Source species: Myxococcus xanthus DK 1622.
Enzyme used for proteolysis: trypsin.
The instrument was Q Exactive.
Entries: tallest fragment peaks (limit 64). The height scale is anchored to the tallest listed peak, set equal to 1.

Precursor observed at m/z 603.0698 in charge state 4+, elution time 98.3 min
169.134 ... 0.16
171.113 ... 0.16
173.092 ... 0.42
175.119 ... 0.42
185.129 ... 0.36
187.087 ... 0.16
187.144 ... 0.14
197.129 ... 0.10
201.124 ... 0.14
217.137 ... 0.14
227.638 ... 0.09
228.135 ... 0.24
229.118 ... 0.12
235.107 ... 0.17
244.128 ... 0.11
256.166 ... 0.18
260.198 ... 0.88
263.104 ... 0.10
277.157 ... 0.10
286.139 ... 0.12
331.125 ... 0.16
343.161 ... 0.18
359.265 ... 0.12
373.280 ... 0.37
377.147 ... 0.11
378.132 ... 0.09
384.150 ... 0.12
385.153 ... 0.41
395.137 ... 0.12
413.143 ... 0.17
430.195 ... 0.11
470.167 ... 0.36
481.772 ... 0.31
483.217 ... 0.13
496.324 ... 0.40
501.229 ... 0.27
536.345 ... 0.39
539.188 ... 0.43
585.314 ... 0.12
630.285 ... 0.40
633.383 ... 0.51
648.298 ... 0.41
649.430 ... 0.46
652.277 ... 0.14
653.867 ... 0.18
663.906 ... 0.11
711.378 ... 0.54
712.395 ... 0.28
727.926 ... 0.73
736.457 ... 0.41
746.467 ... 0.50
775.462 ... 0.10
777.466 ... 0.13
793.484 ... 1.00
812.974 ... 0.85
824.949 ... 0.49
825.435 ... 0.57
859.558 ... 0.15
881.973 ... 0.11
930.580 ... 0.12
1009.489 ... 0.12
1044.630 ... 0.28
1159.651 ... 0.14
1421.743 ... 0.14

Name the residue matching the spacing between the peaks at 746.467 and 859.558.
Observed 113.091, residue mass 113.084, matched to leucine or isoleucine (L/I).

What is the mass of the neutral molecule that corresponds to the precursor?
By the relation M = (m/z − 1.00728) × 4, M is 2408.250 Da.

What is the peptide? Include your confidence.
- ATGGDVFLGGIDFDNAIIHHVLK - confident, 99%

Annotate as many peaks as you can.
- 260.198: y2
- 711.378: y12 2+
- 633.383: y5
- 746.467: y6
- 824.949: y15 2+
- 173.092: b2
- 648.298: b7
- 630.285: b7-H2O
- 496.324: y4
- 1044.630: y9
- 501.229: b6
- 228.135: internal LGG
- 343.161: internal GGID
- 653.867: y11 2+
- 331.125: internal TGGD
- 859.558: y7
- 1159.651: y10
- 1421.743: y12
- 483.217: b6-H2O
- 930.580: y8
- 286.139: internal GID
- 359.265: y3
- 585.314: y22 4+
- 384.150: b5-H2O
- 377.147: internal FDN
- 378.132: internal DFD